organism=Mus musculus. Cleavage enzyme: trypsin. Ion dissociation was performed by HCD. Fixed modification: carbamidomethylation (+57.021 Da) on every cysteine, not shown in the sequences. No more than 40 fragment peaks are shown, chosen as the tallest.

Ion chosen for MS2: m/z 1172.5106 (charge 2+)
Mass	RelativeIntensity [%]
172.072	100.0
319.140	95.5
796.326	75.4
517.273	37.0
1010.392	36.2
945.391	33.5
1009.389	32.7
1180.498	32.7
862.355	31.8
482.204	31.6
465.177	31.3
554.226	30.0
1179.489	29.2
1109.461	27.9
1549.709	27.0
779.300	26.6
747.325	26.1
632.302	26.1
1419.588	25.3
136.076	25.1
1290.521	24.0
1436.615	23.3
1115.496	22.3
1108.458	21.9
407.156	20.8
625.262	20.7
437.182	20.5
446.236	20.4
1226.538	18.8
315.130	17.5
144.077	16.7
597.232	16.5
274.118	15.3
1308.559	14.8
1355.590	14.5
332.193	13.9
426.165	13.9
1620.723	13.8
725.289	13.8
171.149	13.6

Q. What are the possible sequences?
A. (+43.01)-QFYDQALQQAVM(+15.99)DDDANNAK
Match confidence: 90%

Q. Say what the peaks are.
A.
Y immonium 136.076
a1 144.077
b1 172.072
int DQA 315.130
b2 319.140
y3 332.193
int YDQ 407.156
int FYD 426.165
y4 446.236
b3-NH3 465.177
b3 482.204
y5 517.273
int FYDQ 554.226
b4 597.232
y6 632.302
b5 725.289
y7 747.325
b6-NH3 779.300
b6 796.326
y8 862.355
y9-CH4SO 945.391
y9 1009.389
y9 M+1 1010.392
y10 1108.458
y10 M+1 1109.461
y11-CH4SO 1115.496
y11 1179.489
y11 M+1 1180.498
y12-NH3 1290.521

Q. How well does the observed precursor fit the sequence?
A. From the calculated m/z, 1172.5110, an error of -0.3 ppm follows.

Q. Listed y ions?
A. y3, y4, y5, y6, y7, y8, y9, y10 and y11.

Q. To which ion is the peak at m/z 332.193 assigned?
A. m/z 332.193 is due to y3, that is, the last 3 residues (NAK), charge 1+.